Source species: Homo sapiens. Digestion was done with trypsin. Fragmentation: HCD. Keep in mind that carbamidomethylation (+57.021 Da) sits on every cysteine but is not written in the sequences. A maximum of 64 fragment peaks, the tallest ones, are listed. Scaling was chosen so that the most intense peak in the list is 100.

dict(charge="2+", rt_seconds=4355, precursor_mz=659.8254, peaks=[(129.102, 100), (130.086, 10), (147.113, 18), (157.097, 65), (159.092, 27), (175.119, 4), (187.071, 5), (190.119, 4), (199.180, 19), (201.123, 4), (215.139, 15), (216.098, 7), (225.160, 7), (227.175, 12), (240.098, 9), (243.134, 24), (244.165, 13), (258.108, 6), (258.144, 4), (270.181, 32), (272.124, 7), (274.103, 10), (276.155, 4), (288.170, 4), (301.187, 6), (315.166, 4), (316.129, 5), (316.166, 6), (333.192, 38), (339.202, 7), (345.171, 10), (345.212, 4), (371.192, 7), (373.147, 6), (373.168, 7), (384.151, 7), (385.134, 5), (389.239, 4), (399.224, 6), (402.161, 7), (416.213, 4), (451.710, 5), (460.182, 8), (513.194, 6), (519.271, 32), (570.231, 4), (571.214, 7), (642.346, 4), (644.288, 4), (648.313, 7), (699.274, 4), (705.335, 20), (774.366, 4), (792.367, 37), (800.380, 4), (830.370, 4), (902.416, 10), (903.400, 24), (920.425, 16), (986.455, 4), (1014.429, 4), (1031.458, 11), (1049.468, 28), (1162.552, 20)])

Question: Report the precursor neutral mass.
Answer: 1317.636 Da, which is the difference m/z − 1.00728 multiplied by 2.

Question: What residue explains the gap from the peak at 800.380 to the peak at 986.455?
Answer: Measured gap 186.075 versus residue mass 186.079: a match to tryptophan (W).

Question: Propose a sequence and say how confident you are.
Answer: [+43.0058]-ILEQSGEWWK
Reliability: confident

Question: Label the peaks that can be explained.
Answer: 129.10 [a1], 130.09 [y1-17], 147.11 [y1], 157.10 [b1], 159.09 [imm(W)], 187.07 [int GE], 215.14 [int LE-28], 216.10 [int QS], 240.10 [int EQ-18], 243.13 [int LE], 258.11 [int EQ], 270.18 [b2], 274.10 [int SGE], 316.13 [int EW], 316.17 [y2-17], 333.19 [y2], 345.17 [int WW-28], 371.19 [int LEQ], 373.15 [int GEW], 373.17 [int WW], 399.22 [b3], 402.16 [int EQSG], 451.71 [y7-18(2+)], 460.18 [int SGEW], 519.27 [y3], 648.31 [y4], 705.34 [y5], 792.37 [y6], 800.38 [b7], 902.42 [y7-18], 903.40 [y7-17], 920.43 [y7], 986.46 [b8], 1031.46 [y8-18], 1049.47 [y8], 1162.55 [y9]